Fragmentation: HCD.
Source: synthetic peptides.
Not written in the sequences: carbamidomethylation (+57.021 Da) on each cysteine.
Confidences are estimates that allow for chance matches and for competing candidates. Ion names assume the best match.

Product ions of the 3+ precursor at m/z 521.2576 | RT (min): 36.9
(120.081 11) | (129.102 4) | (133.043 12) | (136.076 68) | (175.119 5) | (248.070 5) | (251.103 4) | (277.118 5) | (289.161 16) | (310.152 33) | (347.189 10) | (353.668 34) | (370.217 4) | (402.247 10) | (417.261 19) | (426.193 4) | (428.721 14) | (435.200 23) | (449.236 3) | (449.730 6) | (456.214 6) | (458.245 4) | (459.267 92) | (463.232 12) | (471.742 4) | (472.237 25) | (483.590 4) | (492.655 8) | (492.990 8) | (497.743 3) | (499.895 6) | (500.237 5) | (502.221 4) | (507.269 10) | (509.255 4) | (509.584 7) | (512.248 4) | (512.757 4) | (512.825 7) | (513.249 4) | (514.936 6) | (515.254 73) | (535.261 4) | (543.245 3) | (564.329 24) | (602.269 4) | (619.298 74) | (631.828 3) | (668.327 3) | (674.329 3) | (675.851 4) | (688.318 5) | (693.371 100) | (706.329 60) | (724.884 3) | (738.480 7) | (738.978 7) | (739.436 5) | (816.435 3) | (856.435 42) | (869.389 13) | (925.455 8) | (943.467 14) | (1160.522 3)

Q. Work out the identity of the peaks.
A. {"y_1": 175.119, "y_2": 289.161, "y_3": 402.247, "y_4": 459.267, "y_5": 619.298, "y_5²⁺": 310.152, "y_6": 706.329, "y_6²⁺": 353.668, "y_7": 869.389, "y_7²⁺": 435.200, "b_3": 417.261, "b_4": 564.329, "b_5": 693.371, "b_5²⁺": 347.189, "b_6": 856.435, "b_6²⁺": 428.721, "b_7": 943.467, "b_7²⁺": 472.237, "b_9": 1160.522, "y_5-NH3": 602.269, "y_6-H2O": 688.318, "y_7-H2O²⁺": 426.193, "b_7-H2O": 925.455, "b_7-H2O²⁺": 463.232, "b_8-H2O²⁺": 543.245, "parent-H2O³⁺": 515.254, "internal-SC": 248.070, "internal-YS": 251.103, "internal-FE": 277.118, "imm(F)": 120.081, "imm(C(cam))": 133.043, "imm(Y)": 136.076}

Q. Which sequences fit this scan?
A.
1. RFIFEYSCGINR: 0.99

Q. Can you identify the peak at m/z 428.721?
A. That peak, m/z 428.721, is b_6²⁺: the first 6 residues (RFIFEY), charge 2+.